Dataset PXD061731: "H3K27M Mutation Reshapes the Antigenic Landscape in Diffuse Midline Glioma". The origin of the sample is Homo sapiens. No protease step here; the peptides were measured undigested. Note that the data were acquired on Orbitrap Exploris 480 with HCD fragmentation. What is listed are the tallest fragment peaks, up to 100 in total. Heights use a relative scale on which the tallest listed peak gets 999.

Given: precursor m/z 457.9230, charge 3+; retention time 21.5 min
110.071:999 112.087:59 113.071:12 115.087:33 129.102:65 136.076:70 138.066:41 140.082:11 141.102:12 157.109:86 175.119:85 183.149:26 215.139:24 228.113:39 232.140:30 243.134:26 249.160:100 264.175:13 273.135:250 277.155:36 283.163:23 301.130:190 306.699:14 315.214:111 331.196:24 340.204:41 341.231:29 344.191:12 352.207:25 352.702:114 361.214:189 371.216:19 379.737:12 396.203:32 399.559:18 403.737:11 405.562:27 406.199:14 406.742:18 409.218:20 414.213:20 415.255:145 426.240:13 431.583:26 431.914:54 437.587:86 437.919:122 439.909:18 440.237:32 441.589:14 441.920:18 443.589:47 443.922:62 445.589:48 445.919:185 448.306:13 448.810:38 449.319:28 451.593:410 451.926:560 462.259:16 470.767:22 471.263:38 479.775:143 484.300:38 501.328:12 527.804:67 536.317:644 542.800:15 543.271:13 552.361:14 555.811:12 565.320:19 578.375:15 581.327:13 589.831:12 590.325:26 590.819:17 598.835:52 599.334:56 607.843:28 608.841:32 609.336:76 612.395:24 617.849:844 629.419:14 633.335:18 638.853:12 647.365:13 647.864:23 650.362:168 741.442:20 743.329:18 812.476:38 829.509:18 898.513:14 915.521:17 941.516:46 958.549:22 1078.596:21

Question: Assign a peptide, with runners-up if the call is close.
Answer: HYIEAEKLRGR
Confidence: 0.99

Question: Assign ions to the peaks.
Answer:
  110.071 immonium H
  112.087 immonium R-NH3
  136.076 immonium Y
  157.109 y(1)-H2O
  175.119 y(1)
  215.139 IE-CO internal
  232.140 y(2)
  243.134 IE internal
  249.160 YI-CO internal
  273.135 a(2)
  277.155 YI internal
  301.130 b(2)
  306.699 y(5)-NH3²⁺
  315.214 y(5)²⁺
  371.216 y(3)-NH3
  379.737 y(6)²⁺
  396.203 b(3)-H2O
  406.199 YIE internal
  406.742 y(7)-NH3²⁺
  414.213 b(3)
  415.255 y(7)²⁺
  470.767 y(8)-H2O²⁺
  471.263 y(8)-NH3²⁺
  479.775 y(8)²⁺
  484.300 y(4)-NH3
  501.328 y(4)
  527.804 y(9)-NH3²⁺
  536.317 y(9)²⁺
  590.325 b(10)-H2O²⁺
  608.841 y(10)-H2O²⁺
  609.336 y(10)-NH3²⁺
  612.395 y(5)-NH3
  617.849 y(10)²⁺
  629.419 y(5)
  741.442 y(6)-NH3
  743.329 b(6)
  812.476 y(7)-NH3
  829.509 y(7)
  941.516 y(8)-NH3
  958.549 y(8)
Probable second peptide in the scan: RIAPPDRRFSR, 3+, precursor 457.60. Ions: b(3) 341.231, y(3) 409.218, y(4) 565.320, b(6) 650.362